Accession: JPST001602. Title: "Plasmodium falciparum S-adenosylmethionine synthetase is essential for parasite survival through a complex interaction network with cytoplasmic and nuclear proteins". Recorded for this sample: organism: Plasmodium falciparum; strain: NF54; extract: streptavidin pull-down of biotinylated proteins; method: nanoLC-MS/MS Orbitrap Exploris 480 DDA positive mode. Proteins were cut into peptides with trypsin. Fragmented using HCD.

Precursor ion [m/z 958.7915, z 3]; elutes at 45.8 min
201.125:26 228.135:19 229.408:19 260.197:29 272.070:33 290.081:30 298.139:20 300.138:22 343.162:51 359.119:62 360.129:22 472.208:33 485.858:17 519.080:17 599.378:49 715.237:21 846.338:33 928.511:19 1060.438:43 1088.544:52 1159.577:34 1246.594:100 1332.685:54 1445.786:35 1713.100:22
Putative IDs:
1. EC(+57.02)VDNDLVDILNDISAC(+57.02)TNNPEIIK [0.90]
Chemical formula: C119H196N32O46S2
Precursor error: +3.6 ppm
Cleavages seen: 7 of 24
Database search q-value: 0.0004
Precursor neutral mass: 2873.353 Da
Peak assignments:
* 260.197 = y2
* 599.378 = y5
* 928.511 = y8
* 1088.544 = y9
* 1159.577 = y10
* 290.081 = b2
* 846.338 = b7
* 272.070 = b2-H2O
* 715.237 = b6-H2O
* 201.125 = IS internal
* 228.135 = LN internal
* 343.162 = NDL internal